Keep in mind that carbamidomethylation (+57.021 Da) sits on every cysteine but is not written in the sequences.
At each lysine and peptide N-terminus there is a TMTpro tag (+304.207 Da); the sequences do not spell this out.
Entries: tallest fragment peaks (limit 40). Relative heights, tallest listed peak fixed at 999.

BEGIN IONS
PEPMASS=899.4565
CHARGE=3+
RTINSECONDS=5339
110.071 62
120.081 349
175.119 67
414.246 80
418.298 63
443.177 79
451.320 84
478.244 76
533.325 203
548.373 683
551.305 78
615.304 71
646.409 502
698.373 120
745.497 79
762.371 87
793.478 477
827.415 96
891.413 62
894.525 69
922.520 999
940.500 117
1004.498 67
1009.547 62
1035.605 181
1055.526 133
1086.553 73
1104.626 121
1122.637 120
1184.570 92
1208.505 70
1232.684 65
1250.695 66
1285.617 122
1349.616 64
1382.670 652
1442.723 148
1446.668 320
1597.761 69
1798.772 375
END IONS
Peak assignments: 175.119 [y1], 478.244 [y4], 615.304 [y5], 762.371 [y6], 891.413 [y7], 1004.498 [y8], 1349.616 [y11], 1446.668 [y12], 418.298 [b1], 533.325 [b2], 646.409 [b3], 793.478 [b4], 922.520 [b5], 1035.605 [b6], 1122.637 [b7], 1250.695 [b8], 414.246 [y4-CH4SO], 551.305 [y5-CH4SO], 698.373 [y6-CH4SO], 827.415 [y7-CH4SO], 940.500 [y8-CH4SO], 1055.526 [y9-CH4SO], 1184.570 [y10-CH4SO], 1285.617 [y11-CH4SO], 1382.670 [y12-CH4SO], 1597.761 [y14-CH4SO], 1104.626 [b7-H2O], 1232.684 [b8-H2O], 894.525 [a5], 443.177 [int PTED], 110.071 [imm. H], 120.081 [imm. F]
Likeliest peptide: LDLFEISQPTEDLEFHGVM(ox)R
How sure: almost certain
Chemical formula: C114[13C]7H187N27[15N]2O38S
Calculated monoisotopic mass: 2695.3488 Da
Explained intensity: 78%
Bonds covered: 15 of 19
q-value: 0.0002
Protein match: Afadin (Afdn, O35889)
Protein's organism: Rattus norvegicus
Neutral mass: 2695.348 Da

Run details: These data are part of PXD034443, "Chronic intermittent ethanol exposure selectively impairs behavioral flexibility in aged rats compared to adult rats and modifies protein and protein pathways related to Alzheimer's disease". The specimen is from Rattus norvegicus. Conditions of this sample: material: hippocampus; time: young adult (8 weeks old at start); tmt mix: ethanol gavage and water gavage rats; fraction: 23. Digest: trypsin. Source instrument: Q Exactive HF.